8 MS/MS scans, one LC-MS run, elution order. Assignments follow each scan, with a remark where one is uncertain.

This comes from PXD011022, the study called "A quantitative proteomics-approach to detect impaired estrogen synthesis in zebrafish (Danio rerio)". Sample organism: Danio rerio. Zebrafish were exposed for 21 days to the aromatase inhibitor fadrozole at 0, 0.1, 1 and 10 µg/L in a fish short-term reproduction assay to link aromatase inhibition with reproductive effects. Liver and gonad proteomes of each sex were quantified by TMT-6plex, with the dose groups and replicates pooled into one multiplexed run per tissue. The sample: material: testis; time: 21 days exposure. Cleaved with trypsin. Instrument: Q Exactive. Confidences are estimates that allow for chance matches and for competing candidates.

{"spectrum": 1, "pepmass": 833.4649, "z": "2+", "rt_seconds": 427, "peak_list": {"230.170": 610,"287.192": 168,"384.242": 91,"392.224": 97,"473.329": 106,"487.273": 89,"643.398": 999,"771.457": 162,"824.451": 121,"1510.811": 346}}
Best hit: [+229.1629]-GPP[+15.9949]GAAGAAGAP[+15.9949]GPK[+229.1629]
Posterior probability: 35%
Alternative assignments: none of these 65%
Assignments:
230.170 intact tag
287.192 b(1)+
384.242 b(2)+
473.329 y(2)+
643.398 y(4)+
771.457 y(6)+
824.451 b(8)+

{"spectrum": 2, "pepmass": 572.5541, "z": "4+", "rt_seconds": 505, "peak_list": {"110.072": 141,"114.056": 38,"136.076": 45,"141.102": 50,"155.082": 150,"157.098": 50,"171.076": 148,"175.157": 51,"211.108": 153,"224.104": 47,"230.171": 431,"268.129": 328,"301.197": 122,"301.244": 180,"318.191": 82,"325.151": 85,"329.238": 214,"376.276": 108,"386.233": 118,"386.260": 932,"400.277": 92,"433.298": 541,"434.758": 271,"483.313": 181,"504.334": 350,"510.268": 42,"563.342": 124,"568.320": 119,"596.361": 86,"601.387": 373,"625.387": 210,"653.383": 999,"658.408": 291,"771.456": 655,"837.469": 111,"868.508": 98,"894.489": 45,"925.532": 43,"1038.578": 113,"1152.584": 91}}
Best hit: [+229.1629]-VGPP[+15.9949]GPSGNSGPP[+15.9949]GPP[+15.9949]GPAGK[+229.1629]
Posterior probability: 75%
Alternative assignments: none of these 25%
Assignments:
155.082 internal GP
171.076 internal P[+15.9949]G
211.108 internal PP[+15.9949]
230.171 intact tag
268.129 internal GPP[+15.9949]
301.197 y(4)++
301.244 a(1)+
325.151 internal GPP[+15.9949]G
329.238 b(1)+
376.276 y(1)+
386.233 y(6)++
386.260 b(2)+
433.298 y(2)+
434.758 y(7)++
483.313 b(3)+
504.334 y(3)+
568.320 y(10)++
596.361 b(4)+
601.387 y(4)+
625.387 a(5)+
653.383 b(5)+
658.408 y(5)+
771.456 y(6)+
837.469 b(7)+
868.508 y(7)+
894.489 b(8)+
925.532 y(8)+
1038.578 y(9)+
1152.584 b(11)+

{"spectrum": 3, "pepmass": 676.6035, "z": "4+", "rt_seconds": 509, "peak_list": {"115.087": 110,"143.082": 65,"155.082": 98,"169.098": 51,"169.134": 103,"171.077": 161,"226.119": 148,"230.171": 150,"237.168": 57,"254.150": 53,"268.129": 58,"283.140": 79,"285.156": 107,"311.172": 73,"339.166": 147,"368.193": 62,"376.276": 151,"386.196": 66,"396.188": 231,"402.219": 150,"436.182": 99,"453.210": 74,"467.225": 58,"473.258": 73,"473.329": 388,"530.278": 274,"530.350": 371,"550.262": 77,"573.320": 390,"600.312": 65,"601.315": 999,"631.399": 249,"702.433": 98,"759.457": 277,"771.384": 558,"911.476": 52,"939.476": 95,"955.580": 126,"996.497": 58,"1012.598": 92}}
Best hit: [+229.1629]-GDAGAP[+15.9949]GPAGATGAP[+15.9949]GPQGPVGATGPK[+229.1629]
Posterior probability: 70%
Alternative assignments: none of these 30%
Assignments:
143.082 internal P[+15.9949]G-CO
155.082 internal GP
169.098 internal PA
171.077 internal P[+15.9949]G
226.119 internal PQ
230.171 intact tag
237.168 y(2)++
254.150 internal GPV
268.129 internal P[+15.9949]GP
283.140 internal GPQ
311.172 internal GPVG
339.166 internal AP[+15.9949]GP
376.276 y(1)+
396.188 internal P[+15.9949]GPQ
402.219 b(2)+
453.210 internal P[+15.9949]GPQG
467.225 internal P[+15.9949]GPAGA
473.258 b(3)+
473.329 y(2)+
530.278 b(4)+
530.350 y(3)+
550.262 internal P[+15.9949]GPQGP
573.320 a(5)+
601.315 b(5)+
631.399 y(4)+
702.433 y(5)+
759.457 y(6)+
771.384 b(7)+
911.476 a(9)+
939.476 b(9)+
955.580 y(8)+
996.497 b(10)+
1012.598 y(9)+

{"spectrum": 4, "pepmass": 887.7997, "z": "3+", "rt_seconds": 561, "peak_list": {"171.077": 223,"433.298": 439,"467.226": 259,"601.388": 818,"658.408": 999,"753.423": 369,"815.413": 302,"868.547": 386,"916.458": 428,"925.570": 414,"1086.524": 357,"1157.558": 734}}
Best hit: [+229.1629]-GETGPSGTP[+15.9949]GAP[+15.9949]GPP[+15.9949]GAAGPIGPAGK[+229.1629]
Posterior probability: 35%
Alternative assignments: none of these 65%
Assignments:
171.077 internal P[+15.9949]G
433.298 y(2)+
467.226 internal PP[+15.9949]GAAG
601.388 y(4)+
658.408 y(5)+
815.413 b(7)+
868.547 y(7)+
916.458 b(8)+
925.570 y(8)+
1086.524 b(10)+
1157.558 b(11)+

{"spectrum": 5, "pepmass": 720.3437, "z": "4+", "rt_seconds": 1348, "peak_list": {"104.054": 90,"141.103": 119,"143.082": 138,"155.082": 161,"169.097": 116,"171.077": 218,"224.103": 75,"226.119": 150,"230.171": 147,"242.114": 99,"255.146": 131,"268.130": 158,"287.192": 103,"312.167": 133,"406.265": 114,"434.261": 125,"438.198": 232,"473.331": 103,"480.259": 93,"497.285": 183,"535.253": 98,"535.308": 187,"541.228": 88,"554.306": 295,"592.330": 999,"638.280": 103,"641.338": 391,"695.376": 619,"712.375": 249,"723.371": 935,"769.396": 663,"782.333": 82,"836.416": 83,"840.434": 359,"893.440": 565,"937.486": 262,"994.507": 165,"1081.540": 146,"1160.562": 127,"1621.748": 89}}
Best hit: [+229.1629]-GFTGMP[+15.9949]GPP[+15.9949]GPP[+15.9949]GPSGESGPAGASGPAGPR
Posterior probability: 65%
Alternative assignments: none of these 35%
Assignments:
104.054 imm M
141.103 internal PA-CO
143.082 internal P[+15.9949]G-CO
155.082 internal GP
169.097 internal PA
171.077 internal P[+15.9949]G
224.103 internal GPS-H2O
226.119 internal GPA
230.171 intact tag
242.114 internal GPS
255.146 y(2)-NH3+
268.130 internal P[+15.9949]GP
287.192 b(1)+
312.167 y(3)-NH3+
406.265 a(2)+
434.261 b(2)+
438.198 internal P[+15.9949]GPP[+15.9949]G
480.259 y(5)-NH3+
497.285 y(5)+
535.253 internal P[+15.9949]GPP[+15.9949]GP
535.308 b(3)+
541.228 internal P[+15.9949]GPSGE
554.306 y(6)+
592.330 b(4)+
641.338 y(7)+
695.376 a(5)+
712.375 y(8)+
723.371 b(5)+
769.396 y(9)+
836.416 b(6)+
840.434 y(10)+
893.440 b(7)+
937.486 y(11)+
994.507 y(12)+
1081.540 y(13)+
1160.562 b(10)+
1621.748 y(19)+

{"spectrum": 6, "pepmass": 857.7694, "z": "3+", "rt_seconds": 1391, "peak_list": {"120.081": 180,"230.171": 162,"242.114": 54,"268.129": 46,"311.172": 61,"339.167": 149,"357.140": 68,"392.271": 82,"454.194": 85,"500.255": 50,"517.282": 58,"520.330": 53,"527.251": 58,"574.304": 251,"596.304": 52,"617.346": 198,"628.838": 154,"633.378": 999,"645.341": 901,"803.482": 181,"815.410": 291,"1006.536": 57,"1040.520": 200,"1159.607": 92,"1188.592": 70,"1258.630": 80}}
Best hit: none found

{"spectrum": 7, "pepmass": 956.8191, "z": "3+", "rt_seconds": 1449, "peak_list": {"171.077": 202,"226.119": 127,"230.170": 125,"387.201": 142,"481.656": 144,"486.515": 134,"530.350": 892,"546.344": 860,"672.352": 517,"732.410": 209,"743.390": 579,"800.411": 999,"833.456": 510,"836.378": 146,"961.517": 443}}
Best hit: [+229.1629]-GEQGAAGPP[+15.9949]GFQGLP[+15.9949]GPQGATGEP[+15.9949]GK[+229.1629]
Posterior probability: 30%
Alternative assignments: none of these 70%
Assignments:
171.077 internal P[+15.9949]G
226.119 internal PQ
230.170 intact tag
546.344 y(3)+
672.352 b(5)+
732.410 y(5)+
743.390 b(6)+
800.411 b(7)+
833.456 y(6)+
961.517 y(8)+

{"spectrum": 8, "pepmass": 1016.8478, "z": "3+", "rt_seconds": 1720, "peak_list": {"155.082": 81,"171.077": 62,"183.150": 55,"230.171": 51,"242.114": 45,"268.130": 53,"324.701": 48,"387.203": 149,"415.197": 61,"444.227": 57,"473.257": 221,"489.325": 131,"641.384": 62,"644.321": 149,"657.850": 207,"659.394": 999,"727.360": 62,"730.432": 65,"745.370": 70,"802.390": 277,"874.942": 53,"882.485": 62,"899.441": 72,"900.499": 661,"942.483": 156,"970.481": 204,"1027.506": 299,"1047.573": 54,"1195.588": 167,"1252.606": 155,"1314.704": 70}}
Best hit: [+229.1629]-GADGNTGPAGPAGPLGSAGPP[+15.9949]GFP[+15.9949]GAP[+15.9949]GP[+15.9949]K[+229.1629]
Posterior probability: 70%
Alternative assignments: none of these 30%
Assignments:
155.082 internal GP
171.077 internal P[+15.9949]G
230.171 intact tag
242.114 internal P[+15.9949]GA
268.130 internal GPP[+15.9949]
415.197 internal PP[+15.9949]GF
473.257 b(3)+
489.325 y(2)+
641.384 y(4)-H2O+
644.321 b(5)+
657.850 y(11)++
659.394 y(4)+
727.360 b(6)-H2O+
730.432 y(5)+
745.370 b(6)+
802.390 b(7)+
899.441 b(8)+
900.499 y(7)+
942.483 a(9)+
970.481 b(9)+
1027.506 b(10)+
1047.573 y(8)+
1195.588 b(12)+
1252.606 b(13)+
1314.704 y(11)+